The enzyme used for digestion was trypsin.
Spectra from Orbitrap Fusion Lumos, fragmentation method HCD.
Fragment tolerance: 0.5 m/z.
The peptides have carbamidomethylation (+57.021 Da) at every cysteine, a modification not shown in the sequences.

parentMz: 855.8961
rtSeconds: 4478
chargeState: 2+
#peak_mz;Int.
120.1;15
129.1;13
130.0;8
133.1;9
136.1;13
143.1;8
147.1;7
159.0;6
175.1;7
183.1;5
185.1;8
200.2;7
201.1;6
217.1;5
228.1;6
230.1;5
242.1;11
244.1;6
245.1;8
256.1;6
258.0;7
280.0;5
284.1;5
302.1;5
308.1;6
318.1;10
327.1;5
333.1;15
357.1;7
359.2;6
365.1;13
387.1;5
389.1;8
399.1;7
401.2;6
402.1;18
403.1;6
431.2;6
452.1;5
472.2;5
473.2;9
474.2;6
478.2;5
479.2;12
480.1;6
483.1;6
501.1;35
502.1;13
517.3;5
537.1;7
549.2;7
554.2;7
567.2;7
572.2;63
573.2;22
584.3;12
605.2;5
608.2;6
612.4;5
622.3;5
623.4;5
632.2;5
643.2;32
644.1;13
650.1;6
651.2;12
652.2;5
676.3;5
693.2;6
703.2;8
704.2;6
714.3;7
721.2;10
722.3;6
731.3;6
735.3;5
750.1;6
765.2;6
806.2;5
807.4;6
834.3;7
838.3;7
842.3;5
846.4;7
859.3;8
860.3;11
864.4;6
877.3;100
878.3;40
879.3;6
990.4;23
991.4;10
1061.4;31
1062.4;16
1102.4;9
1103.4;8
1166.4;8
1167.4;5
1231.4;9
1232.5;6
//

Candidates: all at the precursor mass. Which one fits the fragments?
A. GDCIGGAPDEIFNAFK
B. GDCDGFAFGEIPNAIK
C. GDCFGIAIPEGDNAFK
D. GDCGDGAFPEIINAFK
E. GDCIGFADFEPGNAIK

Choice C (GDCFGIAIPEGDNAFK).

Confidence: secure
Annotation:
m/z 120.1: imm(F)
m/z 147.1: y1
m/z 333.1: b3
m/z 365.1: y3
m/z 452.1: a4
m/z 479.2: y4
m/z 537.1: b5
m/z 622.3: a6
m/z 632.2: b6-H2O
m/z 650.1: b6
m/z 651.2: y6
m/z 652.2: y6 13C
m/z 693.2: a7
m/z 703.2: b7-H2O
m/z 721.2: b7
m/z 722.3: b7 13C
m/z 834.3: b8
m/z 859.3: y8-H2O
m/z 860.3: y8-NH3
m/z 877.3: y8
m/z 878.3: y8 13C
m/z 990.4: y9
m/z 991.4: y9 13C
m/z 1061.4: y10
m/z 1062.4: y10 13C
m/z 1231.4: y12
m/z 1232.5: b12